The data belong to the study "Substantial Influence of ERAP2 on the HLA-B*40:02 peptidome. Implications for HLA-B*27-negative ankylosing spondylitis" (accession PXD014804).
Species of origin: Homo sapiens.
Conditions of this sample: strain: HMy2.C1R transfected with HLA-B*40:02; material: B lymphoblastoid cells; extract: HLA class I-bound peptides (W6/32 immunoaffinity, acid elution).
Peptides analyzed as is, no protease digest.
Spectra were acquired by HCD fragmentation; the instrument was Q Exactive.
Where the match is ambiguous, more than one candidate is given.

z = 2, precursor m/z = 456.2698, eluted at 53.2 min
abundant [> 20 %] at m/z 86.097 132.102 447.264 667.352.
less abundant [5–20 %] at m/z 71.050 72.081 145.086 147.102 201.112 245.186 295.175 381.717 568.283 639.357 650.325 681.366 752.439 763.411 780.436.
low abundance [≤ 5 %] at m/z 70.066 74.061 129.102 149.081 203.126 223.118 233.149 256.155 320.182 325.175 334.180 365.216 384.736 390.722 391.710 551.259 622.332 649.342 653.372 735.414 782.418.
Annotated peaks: 86.097 imm L/I; 132.102 y1; 667.352 b6; 447.264 parent-H2O++; 650.325 b6-NH3; 245.186 y2; 72.081 imm V; 780.436 b7; 639.357 a6; 763.411 b7-NH3; 381.717 b7-H2O++; 568.283 b5; 752.439 a7; 70.066 imm P; 390.722 b7++; 551.259 b5-NH3; 334.180 b6++; 649.342 b6-H2O; 325.175 b6-H2O++
Candidates, best first:
* QERPGVLL - tentative
* KNPNNVLI - speculative
Observed mass: 910.525 Da